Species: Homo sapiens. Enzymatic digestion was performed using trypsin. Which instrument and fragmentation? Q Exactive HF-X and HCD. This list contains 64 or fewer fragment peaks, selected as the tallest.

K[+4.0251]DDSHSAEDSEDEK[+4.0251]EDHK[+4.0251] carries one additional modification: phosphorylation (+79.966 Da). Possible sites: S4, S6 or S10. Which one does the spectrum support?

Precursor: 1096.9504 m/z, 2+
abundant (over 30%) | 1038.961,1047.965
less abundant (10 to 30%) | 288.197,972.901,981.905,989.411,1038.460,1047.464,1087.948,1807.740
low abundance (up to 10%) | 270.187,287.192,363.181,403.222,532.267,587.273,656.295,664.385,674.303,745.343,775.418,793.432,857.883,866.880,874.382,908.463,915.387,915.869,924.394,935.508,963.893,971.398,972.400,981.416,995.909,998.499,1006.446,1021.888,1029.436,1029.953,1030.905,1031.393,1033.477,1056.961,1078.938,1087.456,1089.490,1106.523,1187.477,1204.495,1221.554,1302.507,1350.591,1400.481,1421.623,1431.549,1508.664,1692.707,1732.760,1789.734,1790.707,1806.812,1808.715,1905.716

So it is S10: K[+4.0251]DDSHSAEDS[+79.9663]EDEK[+4.0251]EDHK[+4.0251]. Looking at b8 at 874.382, b9 at 989.411 and y9 at 1204.495, the match is with S10, not with S6. Looking at b5 at 587.273, b9 at 989.411 and y9 at 1204.495, the match is with S10, not with S4.

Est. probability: 90%
Fragment assignments:
270.187: y2-H2O
288.197: y2
363.181: b3
403.222: y3
532.267: y4
587.273: b5
656.295: b6-H2O
664.385: y5
674.303: b6
745.343: b7
775.418: y6-H2O
793.432: y6
866.880: y15-H3PO4²⁺
874.382: b8
908.463: y7
915.869: y15²⁺
924.394: y16-H3PO4²⁺
971.398: b9-H2O
972.400: b9-H2O 13C
972.901: b17-H3PO4²⁺
981.905: y17-H3PO4²⁺
989.411: b9
1021.888: b17²⁺
1030.905: y17²⁺
1047.965: prec-H3PO4²⁺
1087.948: prec-H2O²⁺
1106.523: y9-H3PO4
1187.477: b11-H3PO4
1204.495: y9
1221.554: y10-H3PO4
1302.507: b12-H3PO4
1350.591: y11-H3PO4
1400.481: b12
1421.623: y12-H3PO4
1431.549: b13-H3PO4
1508.664: y13-H3PO4
1692.707: b15-H3PO4
1732.760: y15-H3PO4
1807.740: b16-H3PO4
1905.716: b16